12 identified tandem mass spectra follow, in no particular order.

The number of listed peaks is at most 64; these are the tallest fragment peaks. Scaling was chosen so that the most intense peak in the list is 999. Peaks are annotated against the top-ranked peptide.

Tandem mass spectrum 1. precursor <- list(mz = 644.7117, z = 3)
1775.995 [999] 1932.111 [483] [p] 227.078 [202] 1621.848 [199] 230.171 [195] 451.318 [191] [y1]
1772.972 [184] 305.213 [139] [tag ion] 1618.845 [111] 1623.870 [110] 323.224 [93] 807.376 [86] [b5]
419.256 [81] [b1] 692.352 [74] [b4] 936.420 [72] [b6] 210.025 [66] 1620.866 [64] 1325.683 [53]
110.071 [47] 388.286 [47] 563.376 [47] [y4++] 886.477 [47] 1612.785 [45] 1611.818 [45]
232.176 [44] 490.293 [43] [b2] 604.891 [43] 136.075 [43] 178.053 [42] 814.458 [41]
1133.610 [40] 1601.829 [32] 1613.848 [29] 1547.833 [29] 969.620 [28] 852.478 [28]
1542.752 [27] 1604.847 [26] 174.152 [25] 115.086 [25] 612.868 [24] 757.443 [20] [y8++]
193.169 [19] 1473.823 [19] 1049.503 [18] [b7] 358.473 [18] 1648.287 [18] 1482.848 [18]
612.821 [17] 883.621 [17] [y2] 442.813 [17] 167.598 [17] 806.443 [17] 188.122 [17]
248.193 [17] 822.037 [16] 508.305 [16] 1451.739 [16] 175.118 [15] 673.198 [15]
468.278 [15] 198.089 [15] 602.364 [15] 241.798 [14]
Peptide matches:
1. (tmtpro)-NASDDEIK(tmtpro)K(tmtpro) (prob. 90%)
Mods: a TMTpro tag on the N-terminus, a TMTpro tag on K8 and a TMTpro tag on K9

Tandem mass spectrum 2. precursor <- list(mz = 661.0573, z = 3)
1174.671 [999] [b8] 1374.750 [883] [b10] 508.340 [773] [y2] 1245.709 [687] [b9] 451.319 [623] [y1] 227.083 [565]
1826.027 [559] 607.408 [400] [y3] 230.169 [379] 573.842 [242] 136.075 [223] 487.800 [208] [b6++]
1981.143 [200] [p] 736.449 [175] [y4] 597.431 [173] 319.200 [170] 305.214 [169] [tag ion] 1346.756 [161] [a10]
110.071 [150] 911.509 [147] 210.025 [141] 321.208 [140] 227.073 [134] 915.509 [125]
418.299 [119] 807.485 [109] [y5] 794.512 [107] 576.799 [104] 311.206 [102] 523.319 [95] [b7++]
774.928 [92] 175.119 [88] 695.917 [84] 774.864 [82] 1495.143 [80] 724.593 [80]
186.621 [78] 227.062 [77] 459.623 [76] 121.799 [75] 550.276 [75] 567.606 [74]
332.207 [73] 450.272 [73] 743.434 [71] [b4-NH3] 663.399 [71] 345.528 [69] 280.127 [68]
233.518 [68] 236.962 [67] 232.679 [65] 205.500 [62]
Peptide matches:
1. (tmtpro)-RIEGITAEAEVGK(tmtpro) (prob. 99%)
Mods: a TMTpro tag on the N-terminus and a TMTpro tag on K13

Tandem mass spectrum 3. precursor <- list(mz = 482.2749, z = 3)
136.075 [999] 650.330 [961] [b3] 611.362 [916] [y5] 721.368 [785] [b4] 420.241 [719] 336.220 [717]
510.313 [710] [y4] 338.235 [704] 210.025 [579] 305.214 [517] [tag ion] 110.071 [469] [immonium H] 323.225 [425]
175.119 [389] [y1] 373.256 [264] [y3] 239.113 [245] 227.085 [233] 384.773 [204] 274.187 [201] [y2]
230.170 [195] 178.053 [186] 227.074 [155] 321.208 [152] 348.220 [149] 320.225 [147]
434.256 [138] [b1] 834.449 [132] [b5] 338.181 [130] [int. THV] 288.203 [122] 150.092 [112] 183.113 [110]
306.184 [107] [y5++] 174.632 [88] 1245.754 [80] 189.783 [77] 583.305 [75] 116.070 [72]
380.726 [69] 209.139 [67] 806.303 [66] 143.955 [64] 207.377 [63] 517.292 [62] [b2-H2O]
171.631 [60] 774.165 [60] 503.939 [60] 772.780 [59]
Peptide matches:
1. (tmtpro)-ETDAITHVVR (prob. 99%)
Mods: a TMTpro tag on the N-terminus

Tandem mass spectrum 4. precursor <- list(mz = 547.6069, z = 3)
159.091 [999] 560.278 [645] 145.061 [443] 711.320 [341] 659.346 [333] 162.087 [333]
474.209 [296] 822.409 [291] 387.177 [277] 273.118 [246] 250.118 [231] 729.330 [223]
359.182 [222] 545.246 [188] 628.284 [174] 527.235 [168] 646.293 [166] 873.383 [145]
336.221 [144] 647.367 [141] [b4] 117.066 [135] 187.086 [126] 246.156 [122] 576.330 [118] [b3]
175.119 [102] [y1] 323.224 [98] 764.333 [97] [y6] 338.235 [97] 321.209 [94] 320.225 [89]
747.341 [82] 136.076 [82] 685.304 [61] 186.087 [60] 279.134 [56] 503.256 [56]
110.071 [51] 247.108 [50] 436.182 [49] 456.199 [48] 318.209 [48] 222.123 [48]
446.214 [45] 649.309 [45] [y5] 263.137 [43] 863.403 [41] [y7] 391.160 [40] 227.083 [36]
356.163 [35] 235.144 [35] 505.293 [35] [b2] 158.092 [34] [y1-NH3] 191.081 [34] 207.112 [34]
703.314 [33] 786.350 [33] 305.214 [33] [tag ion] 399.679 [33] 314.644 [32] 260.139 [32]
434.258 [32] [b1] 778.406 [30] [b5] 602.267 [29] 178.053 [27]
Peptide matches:
1. (tmtpro)-EAAAMVDNQMTR (prob. 90%)
Mods: a TMTpro tag on the N-terminus

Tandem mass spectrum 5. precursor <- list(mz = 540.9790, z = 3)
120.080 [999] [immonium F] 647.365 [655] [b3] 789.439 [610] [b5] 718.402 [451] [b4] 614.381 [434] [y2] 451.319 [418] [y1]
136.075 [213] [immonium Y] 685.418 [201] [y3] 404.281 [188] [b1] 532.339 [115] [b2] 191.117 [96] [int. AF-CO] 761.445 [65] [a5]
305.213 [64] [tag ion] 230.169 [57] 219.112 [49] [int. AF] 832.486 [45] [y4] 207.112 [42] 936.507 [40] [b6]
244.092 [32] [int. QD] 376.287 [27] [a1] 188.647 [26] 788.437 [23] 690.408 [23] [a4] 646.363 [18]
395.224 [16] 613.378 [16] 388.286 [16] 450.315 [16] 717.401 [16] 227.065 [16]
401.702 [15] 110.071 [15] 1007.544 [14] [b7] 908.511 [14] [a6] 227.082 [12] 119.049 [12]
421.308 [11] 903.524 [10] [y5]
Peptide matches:
1. (tmtpro)-VQDAAFAYK(tmtpro) (prob. 99%)
Mods: a TMTpro tag on the N-terminus and a TMTpro tag on K9

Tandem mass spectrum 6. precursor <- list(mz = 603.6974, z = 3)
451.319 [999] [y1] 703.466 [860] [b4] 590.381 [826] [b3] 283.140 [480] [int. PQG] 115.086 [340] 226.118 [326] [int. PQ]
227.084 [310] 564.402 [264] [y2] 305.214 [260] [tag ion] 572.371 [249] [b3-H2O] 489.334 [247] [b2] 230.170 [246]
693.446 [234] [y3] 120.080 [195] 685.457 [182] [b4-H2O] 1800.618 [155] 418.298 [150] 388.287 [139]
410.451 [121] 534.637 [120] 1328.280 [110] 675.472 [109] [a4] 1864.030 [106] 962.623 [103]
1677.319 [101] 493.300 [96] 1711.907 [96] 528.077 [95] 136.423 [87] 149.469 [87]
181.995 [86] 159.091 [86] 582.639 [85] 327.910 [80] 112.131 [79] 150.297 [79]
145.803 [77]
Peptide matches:
1. (tmtpro)-ALTLPQGMEIK(tmtpro) (prob. 98%)
Mods: a TMTpro tag on the N-terminus and a TMTpro tag on K11

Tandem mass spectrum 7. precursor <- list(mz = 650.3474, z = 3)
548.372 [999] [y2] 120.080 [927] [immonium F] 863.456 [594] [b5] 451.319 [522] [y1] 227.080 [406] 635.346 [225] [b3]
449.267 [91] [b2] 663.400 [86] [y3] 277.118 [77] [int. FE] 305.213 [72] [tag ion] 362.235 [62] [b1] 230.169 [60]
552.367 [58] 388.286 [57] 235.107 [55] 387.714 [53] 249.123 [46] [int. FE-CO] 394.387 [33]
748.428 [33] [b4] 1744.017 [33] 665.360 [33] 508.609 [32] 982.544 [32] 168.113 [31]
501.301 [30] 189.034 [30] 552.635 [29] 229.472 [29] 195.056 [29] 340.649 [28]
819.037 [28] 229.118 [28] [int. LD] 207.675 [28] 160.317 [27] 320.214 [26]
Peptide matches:
1. (tmtpro)-GSWLDFEFDPK(tmtpro) (prob. 99%)
Mods: a TMTpro tag on the N-terminus and a TMTpro tag on K11

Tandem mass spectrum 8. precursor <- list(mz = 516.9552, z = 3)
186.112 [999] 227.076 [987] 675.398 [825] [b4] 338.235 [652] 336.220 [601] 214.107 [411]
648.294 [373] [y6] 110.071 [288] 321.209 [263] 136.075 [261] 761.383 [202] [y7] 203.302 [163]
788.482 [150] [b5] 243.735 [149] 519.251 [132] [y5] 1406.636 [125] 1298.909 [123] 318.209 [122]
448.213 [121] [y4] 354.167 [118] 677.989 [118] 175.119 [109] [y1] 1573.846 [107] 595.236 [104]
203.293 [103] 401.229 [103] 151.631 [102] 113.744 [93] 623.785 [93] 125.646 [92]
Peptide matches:
1. (tmtpro)-LAGELLEASEGR (prob. 99%)
Mods: a TMTpro tag on the N-terminus

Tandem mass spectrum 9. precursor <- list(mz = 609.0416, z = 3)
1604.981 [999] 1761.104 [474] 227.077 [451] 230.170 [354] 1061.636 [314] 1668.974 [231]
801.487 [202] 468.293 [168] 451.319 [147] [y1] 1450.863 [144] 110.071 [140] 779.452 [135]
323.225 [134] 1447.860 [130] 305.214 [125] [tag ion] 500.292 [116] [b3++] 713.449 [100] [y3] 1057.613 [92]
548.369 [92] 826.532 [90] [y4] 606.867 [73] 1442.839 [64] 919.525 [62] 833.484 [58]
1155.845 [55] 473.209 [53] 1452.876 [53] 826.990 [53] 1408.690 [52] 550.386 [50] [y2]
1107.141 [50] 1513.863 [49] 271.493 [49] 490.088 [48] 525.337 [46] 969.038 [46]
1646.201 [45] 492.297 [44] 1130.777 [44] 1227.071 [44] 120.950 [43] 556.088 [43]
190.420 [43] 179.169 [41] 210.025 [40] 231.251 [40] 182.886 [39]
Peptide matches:
1. (tmtpro)-M(ox)K(tmtpro)DIYVK(tmtpro) (prob. 90%)
Mods: a TMTpro tag on the N-terminus, oxidation on M1, a TMTpro tag on K2 and a TMTpro tag on K7

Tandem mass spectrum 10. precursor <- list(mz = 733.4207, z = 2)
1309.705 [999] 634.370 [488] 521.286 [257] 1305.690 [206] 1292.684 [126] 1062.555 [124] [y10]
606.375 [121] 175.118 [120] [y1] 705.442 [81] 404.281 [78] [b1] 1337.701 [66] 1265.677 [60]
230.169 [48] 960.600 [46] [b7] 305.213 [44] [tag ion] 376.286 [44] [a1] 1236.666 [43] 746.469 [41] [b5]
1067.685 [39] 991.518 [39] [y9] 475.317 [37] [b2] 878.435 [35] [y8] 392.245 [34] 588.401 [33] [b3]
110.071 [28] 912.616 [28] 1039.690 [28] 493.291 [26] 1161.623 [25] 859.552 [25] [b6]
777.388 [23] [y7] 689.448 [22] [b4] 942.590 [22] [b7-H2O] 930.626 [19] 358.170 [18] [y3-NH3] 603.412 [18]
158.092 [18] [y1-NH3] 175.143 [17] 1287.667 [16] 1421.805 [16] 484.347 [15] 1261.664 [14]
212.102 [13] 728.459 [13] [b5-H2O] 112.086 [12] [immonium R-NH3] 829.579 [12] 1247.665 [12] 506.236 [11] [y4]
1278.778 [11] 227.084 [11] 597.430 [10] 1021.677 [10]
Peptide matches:
1. (tmtpro)-VALTGLTMAER (prob. 99%)
Mods: a TMTpro tag on the N-terminus

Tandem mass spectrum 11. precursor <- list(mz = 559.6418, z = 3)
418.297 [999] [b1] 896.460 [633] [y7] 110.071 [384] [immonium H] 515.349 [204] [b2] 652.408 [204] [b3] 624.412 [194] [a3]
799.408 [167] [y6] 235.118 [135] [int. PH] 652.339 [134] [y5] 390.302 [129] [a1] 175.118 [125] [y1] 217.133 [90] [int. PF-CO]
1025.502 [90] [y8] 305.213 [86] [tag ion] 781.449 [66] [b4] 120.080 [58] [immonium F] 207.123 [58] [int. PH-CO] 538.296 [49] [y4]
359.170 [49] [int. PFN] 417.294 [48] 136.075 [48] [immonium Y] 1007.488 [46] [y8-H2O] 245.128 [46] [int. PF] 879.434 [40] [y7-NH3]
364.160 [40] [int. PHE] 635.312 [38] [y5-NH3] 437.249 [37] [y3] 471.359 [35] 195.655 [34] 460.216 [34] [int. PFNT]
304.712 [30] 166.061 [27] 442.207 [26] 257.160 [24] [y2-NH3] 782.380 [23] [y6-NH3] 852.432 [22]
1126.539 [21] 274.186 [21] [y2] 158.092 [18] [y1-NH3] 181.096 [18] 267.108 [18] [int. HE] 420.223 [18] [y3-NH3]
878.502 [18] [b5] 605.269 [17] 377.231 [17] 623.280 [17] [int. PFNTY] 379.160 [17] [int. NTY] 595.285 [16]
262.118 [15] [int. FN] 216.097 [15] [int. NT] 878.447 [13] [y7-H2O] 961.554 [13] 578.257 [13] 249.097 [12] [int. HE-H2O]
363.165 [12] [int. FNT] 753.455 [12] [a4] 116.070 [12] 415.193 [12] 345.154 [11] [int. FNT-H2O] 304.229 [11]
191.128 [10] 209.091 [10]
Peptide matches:
1. (tmtpro)-IPHEPFNTYVR (prob. 99%)
Mods: a TMTpro tag on the N-terminus

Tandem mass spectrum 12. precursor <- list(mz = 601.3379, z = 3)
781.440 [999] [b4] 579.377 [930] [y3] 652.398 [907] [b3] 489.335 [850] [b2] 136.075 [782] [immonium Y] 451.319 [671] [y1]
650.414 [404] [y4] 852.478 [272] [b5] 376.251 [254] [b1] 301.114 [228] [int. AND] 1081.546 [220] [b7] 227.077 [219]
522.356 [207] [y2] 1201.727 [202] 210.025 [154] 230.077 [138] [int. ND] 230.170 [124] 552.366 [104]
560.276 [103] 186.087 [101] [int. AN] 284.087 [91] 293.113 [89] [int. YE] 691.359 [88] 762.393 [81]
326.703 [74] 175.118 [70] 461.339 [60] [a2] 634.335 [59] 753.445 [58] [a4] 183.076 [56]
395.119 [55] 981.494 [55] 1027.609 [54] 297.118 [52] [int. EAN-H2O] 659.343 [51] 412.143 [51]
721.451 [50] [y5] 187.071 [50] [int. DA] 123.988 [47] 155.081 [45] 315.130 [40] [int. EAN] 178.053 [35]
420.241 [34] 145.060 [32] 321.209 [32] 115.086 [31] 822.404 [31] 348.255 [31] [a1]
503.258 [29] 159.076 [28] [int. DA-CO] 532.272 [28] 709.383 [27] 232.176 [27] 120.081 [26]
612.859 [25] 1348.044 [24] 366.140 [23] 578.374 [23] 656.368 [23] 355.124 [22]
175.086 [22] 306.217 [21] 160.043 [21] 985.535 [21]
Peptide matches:
1. (tmtpro)-ALYEANDAAGAK(tmtpro) (prob. 99%)
Mods: a TMTpro tag on the N-terminus and a TMTpro tag on K12

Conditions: The protein sample was treated with trypsin for digestion. Source instrument: Orbitrap Exploris 480. Note that fragments of known charge are reported as if singly charged.